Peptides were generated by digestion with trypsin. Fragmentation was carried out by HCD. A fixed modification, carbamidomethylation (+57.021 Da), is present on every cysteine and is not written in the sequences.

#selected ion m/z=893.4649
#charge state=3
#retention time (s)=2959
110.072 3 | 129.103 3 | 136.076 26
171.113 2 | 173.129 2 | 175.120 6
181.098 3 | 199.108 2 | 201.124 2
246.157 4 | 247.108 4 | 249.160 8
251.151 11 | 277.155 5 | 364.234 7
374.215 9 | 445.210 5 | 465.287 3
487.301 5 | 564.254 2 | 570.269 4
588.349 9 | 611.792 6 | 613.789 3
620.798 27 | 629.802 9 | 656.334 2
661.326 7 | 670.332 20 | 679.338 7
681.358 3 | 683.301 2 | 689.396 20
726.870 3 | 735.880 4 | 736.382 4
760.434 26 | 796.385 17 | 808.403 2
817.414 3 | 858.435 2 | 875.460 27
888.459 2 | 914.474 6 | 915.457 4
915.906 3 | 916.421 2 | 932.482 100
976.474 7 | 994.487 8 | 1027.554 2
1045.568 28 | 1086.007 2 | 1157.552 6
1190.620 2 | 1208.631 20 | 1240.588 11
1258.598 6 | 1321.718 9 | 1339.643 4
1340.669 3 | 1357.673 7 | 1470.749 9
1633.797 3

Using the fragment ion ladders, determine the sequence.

Precursor at m/z 893.4649 and 3+, hence neutral mass 2677.373 Da.

Reading from the C-terminal end, the y series starts at water plus a proton (19.018):
y1 175.120: +156.102 = R
y2 246.157: +71.037 = A
y3 374.215: +128.058 = Q
y4 487.301: +113.086 = L/I
y5 588.349: +101.048 = T
y6 689.396: +101.047 = T
y7 760.434: +71.038 = A
y8 875.460: +115.026 = tentatively D
y9 932.482: +57.022 = G
y10 1045.568: +113.086 = L/I
y11 1208.631: +163.063 = Y
y12 1321.718: +113.087 = L/I
What is left from the last y ion to MH+: 1356.66 = a gap, left open

b ladder, read from the N-terminal end, beginning with a proton (1.007):
b2 251.151: +250.144 = a gap consistent with H + L/I
b3 364.234: +113.083 = L/I
b4 465.287: +101.053 = T
b6 681.358: +216.071 = a gap consistent with D + T, or E + S
b7 796.385: +115.027 = D
b9 994.487: +198.102 = a gap consistent with P + T
b10 1157.552: +163.065 = Y
b11 1258.598: +101.046 = T
b12 1357.673: +99.075 = V
b13 1470.749: +113.076 = L/I

From these steps alone: <250.144>LT<216.071>D<198.102>YTVLYLG<115.026>ATTLQAR. I and L are not distinguished.

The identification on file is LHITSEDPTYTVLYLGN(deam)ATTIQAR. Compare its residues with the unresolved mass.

The gap of 250.144 is LH, calculated 250.143.
The gap of 216.071 is SE, calculated 216.075.
The gap of 198.102 is PT, calculated 198.100.
The gap of 115.026 is N(deam), calculated 115.027.
The whole peptide comes to 2677.360 Da, against 2677.373 measured.

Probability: 99%
Annotation:
mz,ion
110.072,imm H
136.076,imm Y
171.113,LG internal
173.129,TV-CO internal
175.120,y1
181.098,PT-H2O internal
199.108,PT internal
201.124,TV internal
246.157,y2
249.160,LY-CO internal
251.151,b2
277.155,LY internal
364.234,b3
374.215,y3
465.287,b4
487.301,y4
570.269,b10-H2O^2
588.349,y5
620.798,b11-H2O^2
629.802,b11^2
670.332,b12-H2O^2
679.338,b12^2
681.358,b6
689.396,y6
726.870,b13-H2O^2
735.880,b13^2
736.382,b13^2 iso1
760.434,y7
796.385,b7
808.403,b14-H2O^2
817.414,b14^2
858.435,y8-NH3
875.460,y8
914.474,y9-H2O
915.457,y9-NH3
932.482,y9
976.474,b9-H2O
994.487,b9
1027.554,y10-H2O
1045.568,y10
1157.552,b10
1190.620,y11-H2O
1208.631,y11
1240.588,b11-H2O
1258.598,b11
1321.718,y12
1357.673,b12
1470.749,b13